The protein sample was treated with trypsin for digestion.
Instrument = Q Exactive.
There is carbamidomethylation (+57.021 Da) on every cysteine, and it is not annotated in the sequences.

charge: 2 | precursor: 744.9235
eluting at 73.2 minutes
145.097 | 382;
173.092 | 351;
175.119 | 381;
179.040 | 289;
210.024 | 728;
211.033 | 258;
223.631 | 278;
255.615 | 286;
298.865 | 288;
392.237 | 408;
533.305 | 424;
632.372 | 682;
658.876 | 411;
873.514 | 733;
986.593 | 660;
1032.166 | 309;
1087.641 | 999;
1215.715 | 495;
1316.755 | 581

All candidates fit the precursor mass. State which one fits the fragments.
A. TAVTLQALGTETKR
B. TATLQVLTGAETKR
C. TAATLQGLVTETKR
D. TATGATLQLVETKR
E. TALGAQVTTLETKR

Select D (TATGATLQLVETKR). Matched b and y ions: 5 for A, 6 for B, 5 for C, 10 for D and 5 for E.

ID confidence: 99%
Ions assigned: [(1087.641, "y9"), (873.514, "y7"), (632.372, "y5"), (986.593, "y8"), (1316.755, "y12"), (1215.715, "y11"), (533.305, "y4"), (658.876, "y12 2+"), (145.097, "a2"), (175.119, "y1"), (173.092, "b2")]